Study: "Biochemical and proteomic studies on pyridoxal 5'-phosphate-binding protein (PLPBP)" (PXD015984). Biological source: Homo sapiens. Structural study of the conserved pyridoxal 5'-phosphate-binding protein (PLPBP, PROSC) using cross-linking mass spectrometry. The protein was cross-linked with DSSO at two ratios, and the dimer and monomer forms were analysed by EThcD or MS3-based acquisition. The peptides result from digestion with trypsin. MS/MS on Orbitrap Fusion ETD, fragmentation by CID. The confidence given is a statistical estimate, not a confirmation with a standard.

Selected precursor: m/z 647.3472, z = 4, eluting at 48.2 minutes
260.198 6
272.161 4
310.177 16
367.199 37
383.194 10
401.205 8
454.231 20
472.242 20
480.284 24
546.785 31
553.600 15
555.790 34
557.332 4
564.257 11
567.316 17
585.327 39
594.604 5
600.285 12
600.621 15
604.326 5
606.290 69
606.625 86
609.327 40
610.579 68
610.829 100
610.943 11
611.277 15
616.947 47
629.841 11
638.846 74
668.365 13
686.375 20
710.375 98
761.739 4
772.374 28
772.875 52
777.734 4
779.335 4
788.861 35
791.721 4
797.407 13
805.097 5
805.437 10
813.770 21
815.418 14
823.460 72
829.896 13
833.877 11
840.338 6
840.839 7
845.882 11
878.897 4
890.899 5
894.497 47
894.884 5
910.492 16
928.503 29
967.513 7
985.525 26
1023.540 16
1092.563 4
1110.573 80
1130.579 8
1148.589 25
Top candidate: ALSEALTELGYK[+72.0211]IVTGGSDNHLIL - 0.40
Observed mass: 2585.360 Da
Matched peaks: 272.161 (b3), 383.194 (b4-18), 401.205 (b4), 454.231 (b5-18), 472.242 (b5), 557.332 (a6), 567.316 (b6-18), 585.327 (b6), 668.365 (b7-18), 686.375 (b7), 797.407 (b8-18), 815.418 (b8), 910.492 (b9-18), 928.503 (b9), 967.513 (b10-18), 985.525 (b10), 1130.579 (b11-18), 1148.589 (b11)